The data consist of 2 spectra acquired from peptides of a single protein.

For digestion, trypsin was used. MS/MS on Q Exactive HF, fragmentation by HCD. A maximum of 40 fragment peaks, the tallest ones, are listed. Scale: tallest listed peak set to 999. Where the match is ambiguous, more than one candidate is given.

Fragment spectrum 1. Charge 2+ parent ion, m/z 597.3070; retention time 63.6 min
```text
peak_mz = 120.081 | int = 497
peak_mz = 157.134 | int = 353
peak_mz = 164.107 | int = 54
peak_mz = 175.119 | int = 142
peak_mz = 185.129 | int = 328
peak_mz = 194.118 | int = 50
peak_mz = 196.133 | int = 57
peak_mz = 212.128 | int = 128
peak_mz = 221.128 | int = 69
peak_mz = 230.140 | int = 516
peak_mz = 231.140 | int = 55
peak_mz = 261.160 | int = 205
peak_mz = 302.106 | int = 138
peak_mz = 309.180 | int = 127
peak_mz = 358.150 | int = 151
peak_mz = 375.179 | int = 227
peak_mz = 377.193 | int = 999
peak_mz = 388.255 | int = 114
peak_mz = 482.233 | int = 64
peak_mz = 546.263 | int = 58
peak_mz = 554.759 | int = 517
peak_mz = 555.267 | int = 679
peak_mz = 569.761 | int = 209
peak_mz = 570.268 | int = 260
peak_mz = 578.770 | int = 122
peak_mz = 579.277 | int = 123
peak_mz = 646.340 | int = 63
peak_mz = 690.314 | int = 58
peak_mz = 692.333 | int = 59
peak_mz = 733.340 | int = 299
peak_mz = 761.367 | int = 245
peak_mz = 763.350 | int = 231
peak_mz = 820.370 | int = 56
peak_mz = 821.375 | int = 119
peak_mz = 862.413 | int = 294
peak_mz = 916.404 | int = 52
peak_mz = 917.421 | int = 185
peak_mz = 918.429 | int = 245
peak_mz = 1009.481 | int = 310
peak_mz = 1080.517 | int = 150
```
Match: LAFTDEELQK (very high)
Ion assignments:
ion	m/z
F immonium	120.08
a2	157.13
b2	185.13
y3	388.26
y5	646.34
y6	761.37
y7	862.41
y8	1009.48
y9	1080.52

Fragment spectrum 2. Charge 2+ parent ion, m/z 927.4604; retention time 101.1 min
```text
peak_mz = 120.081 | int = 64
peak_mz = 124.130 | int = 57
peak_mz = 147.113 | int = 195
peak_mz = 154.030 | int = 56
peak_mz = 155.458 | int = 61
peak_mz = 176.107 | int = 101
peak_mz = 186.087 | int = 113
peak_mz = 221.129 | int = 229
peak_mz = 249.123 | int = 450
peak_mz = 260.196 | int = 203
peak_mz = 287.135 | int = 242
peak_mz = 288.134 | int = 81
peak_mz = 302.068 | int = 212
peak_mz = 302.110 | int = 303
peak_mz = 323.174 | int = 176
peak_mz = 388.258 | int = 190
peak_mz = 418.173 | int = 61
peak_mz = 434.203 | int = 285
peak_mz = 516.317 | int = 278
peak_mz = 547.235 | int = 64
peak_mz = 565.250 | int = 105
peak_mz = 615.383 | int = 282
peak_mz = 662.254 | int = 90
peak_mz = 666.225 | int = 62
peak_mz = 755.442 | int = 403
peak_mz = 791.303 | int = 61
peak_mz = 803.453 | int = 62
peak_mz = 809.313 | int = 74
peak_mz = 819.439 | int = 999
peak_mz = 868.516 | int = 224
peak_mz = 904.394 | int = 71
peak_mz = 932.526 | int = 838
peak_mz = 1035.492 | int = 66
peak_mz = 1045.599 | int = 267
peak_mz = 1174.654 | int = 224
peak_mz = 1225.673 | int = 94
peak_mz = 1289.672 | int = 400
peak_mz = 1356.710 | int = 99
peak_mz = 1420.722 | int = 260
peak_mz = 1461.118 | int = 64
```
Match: FTGQMDEIIGM[Oxidation]VQQLK (very high)
Ion assignments:
ion	m/z
F immonium	120.08
y1	147.11
GQ internal	186.09
a2	221.13
b2	249.12
y2	260.20
TGQ internal	287.14
b3-H2O	288.13
y3	388.26
TGQM internal	418.17
b4	434.20
y4	516.32
b5-H2O	547.24
b5	565.25
y5	615.38
b6-H2O	662.25
y7-CH4SO	755.44
b7-H2O	791.30
b7	809.31
y7	819.44
b8-H2O	904.39
y8	932.53
b9	1035.49
y9	1045.60
y10	1174.65
y11-CH4SO	1225.67
y11	1289.67
y12	1420.72

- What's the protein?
  Aspartyl/glutamyl-tRNA(Asn/Gln) amidotransferase subunit C (gatC, A0A3S6QMF6, Liquorilactobacillus hordei).

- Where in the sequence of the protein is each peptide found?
  LAFTDEELQK (17-26), FTGQMDEIIGMVQQLK (27-42).

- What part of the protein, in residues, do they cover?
  They cover 26% of the protein, 26 of its 100 residues.